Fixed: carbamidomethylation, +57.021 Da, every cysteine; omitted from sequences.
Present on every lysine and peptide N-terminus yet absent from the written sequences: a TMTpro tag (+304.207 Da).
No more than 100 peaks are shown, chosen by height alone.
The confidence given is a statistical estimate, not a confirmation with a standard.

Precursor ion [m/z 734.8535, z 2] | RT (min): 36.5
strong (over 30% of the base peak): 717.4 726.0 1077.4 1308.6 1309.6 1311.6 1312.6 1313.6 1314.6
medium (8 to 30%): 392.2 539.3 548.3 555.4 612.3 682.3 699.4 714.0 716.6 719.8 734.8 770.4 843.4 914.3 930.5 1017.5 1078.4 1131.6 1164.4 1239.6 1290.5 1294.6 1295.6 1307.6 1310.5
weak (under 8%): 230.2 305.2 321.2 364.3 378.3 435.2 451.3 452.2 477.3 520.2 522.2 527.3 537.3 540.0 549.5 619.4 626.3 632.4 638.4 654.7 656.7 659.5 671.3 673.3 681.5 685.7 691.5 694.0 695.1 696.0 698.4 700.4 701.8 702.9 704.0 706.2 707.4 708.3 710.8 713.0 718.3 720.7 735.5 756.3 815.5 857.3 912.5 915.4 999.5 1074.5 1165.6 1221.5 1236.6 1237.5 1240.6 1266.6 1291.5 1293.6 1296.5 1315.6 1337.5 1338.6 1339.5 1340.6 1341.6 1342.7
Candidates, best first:
  SYGSGSSSGGYR | 99%
Mods: only the fixed ones
Elemental formula: C55[13C]7H94N16[15N]2O23
Share of listed intensity explained: 33%
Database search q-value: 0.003
Protein match: Keratin, type II cytoskeletal 1 (KRT1, P04264)
Protein's organism: Homo sapiens
Neutral mass: 1467.692 Da
Cleavage: one end was not made by the enzyme
Peak identities: p-H2O²⁺ at 726.0 | y11 at 1077.4 | y10 at 914.3 | b4 at 699.4 | b1 at 392.2 | b11 at 1294.6 | b2 at 555.4 | b10 at 1131.6 | b4-NH3 at 682.3 | b7 at 930.5 | b11 13C at 1295.6 | y11 13C at 1078.4 | b8 at 1017.5 | y8 at 770.4 | b6 at 843.4 | b3 at 612.3 | y5 at 539.3 | b9 at 1074.5 | y9 at 857.3 | b2-H2O at 537.3 | a2 at 527.3 | y10 13C at 915.4 | b7-H2O at 912.5 | y4 at 452.2 | b5 at 756.3 | a11 at 1266.6 | b8-H2O at 999.5 | y4-NH3 at 435.2 | a1 at 364.3 | y6 at 626.3 | y3-NH3 at 378.3 | y2-NH3 at 321.2 | y5-NH3 at 522.2 | b4 13C at 700.4

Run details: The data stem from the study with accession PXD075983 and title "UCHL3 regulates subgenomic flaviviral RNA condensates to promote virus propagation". Organism: Homo sapiens. Enzyme: trypsin. Acquisition details: instrument Q Exactive HF, fragmentation CID. Fragment masses are of low resolution, good to about 0.5 m/z.